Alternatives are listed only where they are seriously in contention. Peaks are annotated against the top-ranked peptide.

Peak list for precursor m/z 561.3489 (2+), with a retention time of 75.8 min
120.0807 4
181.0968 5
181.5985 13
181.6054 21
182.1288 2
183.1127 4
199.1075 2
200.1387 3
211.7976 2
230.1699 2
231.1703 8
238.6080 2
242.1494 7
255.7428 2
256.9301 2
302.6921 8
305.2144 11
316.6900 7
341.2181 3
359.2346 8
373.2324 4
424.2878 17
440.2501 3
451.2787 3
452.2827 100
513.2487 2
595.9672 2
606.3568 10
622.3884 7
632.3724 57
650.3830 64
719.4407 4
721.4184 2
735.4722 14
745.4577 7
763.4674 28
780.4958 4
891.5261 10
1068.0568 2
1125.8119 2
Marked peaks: y2 +VL 231.1703 | b1 +(tmtpro)-F 452.2827 | b3 +PT 650.3830 | b4 +L 763.4674 | b5 +Q 891.5261 | y3-H2O 341.2181 | b3-H2O 632.3724 | b4-H2O 745.4577 | a1 424.2878 | a3 622.3884 | a4 735.4722 | internal PT-H2O 181.0968 | internal PT 199.1075 | internal LQ 242.1494 | internal PTLQ 440.2501 | imm F 120.0807 | intact tag 305.2144
Interpretation: (tmtpro)-FPTLQVL
Reliability: 0.85
Also possible: another sequence or form, 0.15
Modifications: a TMTpro tag on the N-terminus
Chemical formula: C48[13C]7H89N9[15N]2O13
Intensity explained: 75%
Cleavages seen: 4 of 6
From protein: Monocyte differentiation antigen CD14 (Cd14, P10810)
Observed mass: 1120.683 Da
Specificity: one end was not made by the enzyme

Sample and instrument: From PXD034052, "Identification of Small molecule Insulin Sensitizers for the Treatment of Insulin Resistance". Taxon: Mus musculus. Sample conditions: multiplex: pooled TMTpro-16plex channels of mixed experimental conditions. Protease: trypsin. MS2 spectra: HCD, acquired on Orbitrap Eclipse.